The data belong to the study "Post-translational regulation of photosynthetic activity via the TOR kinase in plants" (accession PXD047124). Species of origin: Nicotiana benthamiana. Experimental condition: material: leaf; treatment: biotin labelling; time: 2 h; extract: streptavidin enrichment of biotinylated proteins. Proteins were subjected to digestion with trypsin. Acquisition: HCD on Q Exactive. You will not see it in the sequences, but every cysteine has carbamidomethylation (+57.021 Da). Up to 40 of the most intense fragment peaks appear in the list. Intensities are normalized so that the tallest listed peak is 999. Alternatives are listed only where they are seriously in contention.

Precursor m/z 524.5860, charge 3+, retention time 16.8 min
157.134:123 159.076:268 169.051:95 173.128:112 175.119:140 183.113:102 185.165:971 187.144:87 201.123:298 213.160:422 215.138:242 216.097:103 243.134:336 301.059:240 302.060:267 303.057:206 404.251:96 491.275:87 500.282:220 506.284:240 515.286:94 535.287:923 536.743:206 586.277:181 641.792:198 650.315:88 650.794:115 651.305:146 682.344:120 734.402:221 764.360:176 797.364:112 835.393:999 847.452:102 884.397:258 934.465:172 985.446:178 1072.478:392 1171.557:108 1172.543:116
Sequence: SAIEVSTSDYDKEK (75%)
Annotation: b2 (159.076); y3 (404.251); y9^2 (536.743); y10^2 (586.277); y11-H2O^2 (641.792); y11^2 (650.794); y5 (682.344); y6 (797.364); y7 (884.397); y8 (985.446); y9 (1072.478); y10 (1171.557)